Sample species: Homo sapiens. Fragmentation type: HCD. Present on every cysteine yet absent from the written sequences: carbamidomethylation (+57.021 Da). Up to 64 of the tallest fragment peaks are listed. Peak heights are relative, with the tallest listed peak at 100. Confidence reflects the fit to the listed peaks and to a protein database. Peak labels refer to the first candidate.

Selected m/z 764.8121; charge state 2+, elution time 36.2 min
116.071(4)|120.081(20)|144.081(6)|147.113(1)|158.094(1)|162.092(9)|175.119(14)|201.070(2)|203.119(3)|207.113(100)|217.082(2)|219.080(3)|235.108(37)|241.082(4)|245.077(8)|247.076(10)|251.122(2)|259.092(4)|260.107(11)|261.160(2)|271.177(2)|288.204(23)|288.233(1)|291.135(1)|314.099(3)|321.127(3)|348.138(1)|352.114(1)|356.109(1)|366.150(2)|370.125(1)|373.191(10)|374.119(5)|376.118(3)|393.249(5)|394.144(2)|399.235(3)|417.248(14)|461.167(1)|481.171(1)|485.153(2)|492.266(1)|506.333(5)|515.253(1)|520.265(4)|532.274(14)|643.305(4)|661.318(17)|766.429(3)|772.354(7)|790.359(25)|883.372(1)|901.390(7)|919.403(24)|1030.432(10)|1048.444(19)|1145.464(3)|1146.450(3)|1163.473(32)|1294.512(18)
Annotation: 175.12 = y1, 288.20 = y2, 417.25 = y3, 532.27 = y4, 661.32 = y5, 790.36 = y6, 919.40 = y7, 1048.44 = y8, 1163.47 = y9, 1294.51 = y10, 235.11 = b2, 366.15 = b3, 158.09 = y1-NH3, 271.18 = y2-NH3, 399.24 = y3-H2O, 515.25 = y4-NH3, 643.31 = y5-H2O, 772.35 = y6-H2O, 901.39 = y7-H2O, 1030.43 = y8-H2O, 1145.46 = y9-H2O, 1146.45 = y9-NH3, 348.14 = b3-H2O, 207.11 = a2, 217.08 = int DE-CO, 219.08 = int MD-CO, 241.08 = int EE-H2O, 245.08 = int DE, 247.08 = int MD, 259.09 = int EE, 356.11 = int DEE-H2O, 374.12 = int DEE, 376.12 = int MDE, 394.14 = int FMD, 120.08 = Imm-F
Sequence: SFMDEEEEDEIR (prob. 99%)
Mods: none | Chemical formula: C62H93N15O28S | Monoisotopic mass: 1527.6035 Da | Explained intensity: 84% | Source protein: Cdc42 effector protein 4 (CDC42EP4, Q9H3Q1) | Residues: 344-355 | Species: Homo sapiens